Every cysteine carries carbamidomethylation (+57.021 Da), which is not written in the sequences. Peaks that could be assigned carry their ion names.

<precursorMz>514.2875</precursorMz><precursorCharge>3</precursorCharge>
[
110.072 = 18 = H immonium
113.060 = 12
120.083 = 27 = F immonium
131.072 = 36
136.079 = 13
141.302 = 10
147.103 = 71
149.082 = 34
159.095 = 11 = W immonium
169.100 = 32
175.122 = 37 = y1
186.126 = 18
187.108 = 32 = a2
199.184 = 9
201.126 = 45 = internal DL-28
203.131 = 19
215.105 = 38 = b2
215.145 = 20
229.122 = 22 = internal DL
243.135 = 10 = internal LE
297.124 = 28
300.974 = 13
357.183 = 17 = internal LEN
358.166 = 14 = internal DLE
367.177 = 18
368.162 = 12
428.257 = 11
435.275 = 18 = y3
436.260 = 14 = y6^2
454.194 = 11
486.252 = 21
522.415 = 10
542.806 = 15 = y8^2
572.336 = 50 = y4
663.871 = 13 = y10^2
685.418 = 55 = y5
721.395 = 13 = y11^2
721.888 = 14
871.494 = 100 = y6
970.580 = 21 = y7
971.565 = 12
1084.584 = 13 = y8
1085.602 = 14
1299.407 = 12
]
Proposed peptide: VDLENVWLHFIR, near certain
Elemental formula: C73H109N19O18
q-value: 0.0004

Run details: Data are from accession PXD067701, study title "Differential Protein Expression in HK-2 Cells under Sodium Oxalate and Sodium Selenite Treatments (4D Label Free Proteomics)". The sample analysed here came from Homo sapiens. Sample details: strain: HK-2; material: cells; treatment: sodium oxalate. The peptides result from digestion with trypsin. Which instrument and fragmentation? Q Exactive and HCD.